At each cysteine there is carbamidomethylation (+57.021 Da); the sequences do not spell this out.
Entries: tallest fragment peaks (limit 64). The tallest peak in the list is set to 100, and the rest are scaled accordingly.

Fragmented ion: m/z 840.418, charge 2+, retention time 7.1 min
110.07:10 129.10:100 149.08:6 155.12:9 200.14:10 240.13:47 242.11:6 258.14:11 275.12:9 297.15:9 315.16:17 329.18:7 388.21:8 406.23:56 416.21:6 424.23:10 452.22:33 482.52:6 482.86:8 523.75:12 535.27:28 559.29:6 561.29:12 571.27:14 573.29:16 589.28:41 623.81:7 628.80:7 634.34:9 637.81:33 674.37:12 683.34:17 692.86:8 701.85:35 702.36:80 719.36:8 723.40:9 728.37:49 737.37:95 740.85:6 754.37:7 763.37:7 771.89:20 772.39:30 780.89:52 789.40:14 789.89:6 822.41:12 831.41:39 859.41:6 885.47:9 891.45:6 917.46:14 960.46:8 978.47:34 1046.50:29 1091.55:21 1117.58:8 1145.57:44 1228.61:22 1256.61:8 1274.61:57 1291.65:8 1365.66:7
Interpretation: AKDHHISGAEVEKAST
Posterior probability: 99%
Modified residues: none; Molecular formula: C70H114N22O26; Calculated mass: 1678.8275 Da; Share of listed intensity explained: 82%; Bonds covered: 13 of 15; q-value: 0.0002; Organism: Mus musculus; Residues whose order the peaks leave open: A1-K2, G8-A9
Annotation: y4 = 406.23, y5 +E = 535.27, y6 +V = 634.34, y9 +GAE = 891.45, y10 +S = 978.47, y11 +I = 1091.55, y12 +H = 1228.61, y13++ +H = 683.34, y14++ +D = 740.85, b2 +AK = 200.14, b3 +D = 315.16, b4 +H = 452.22, b5 +H = 589.28, b6 +I = 702.36, b7 +S = 789.40, b9 +GA = 917.46, b10 +E = 1046.50, b10++ = 523.75, b11 +V = 1145.57, b11++ = 573.29, b12 +E = 1274.61, b12++ = 637.81, b13++ +K = 701.85, b14++ +A = 737.37, b15++ +S = 780.89, y4-H2O = 388.21, y10-H2O = 960.46, b3-H2O = 297.15, b5-H2O = 571.27, b12-H2O = 1256.61, b12-H2O++ = 628.80, b13-H2O++ = 692.86, b14-H2O++ = 728.37, b15-H2O++ = 771.89, a4 = 424.23, a5 = 561.29, a6 = 674.37, p-H2O++ = 831.41, EK-H2O internal = 240.13, EK internal = 258.14, HH internal = 275.12, EKA internal = 329.18, EKAS internal = 416.21, imm. H = 110.07, b15-H2O++ 13C = 772.39

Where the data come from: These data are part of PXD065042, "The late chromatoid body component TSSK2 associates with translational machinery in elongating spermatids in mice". The biological source of the sample is Mus musculus. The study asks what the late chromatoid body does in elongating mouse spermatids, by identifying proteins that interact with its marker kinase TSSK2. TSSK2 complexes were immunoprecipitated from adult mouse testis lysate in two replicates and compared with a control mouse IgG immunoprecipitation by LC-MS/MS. Sample details: strain: C57BL/6; material: testis lysate; treatment: anti-TSSK2 immunoprecipitation; extract: co-immunoprecipitation on Protein G beads. Digest: trypsin. Spectra from Q Exactive HF, fragmentation method HCD.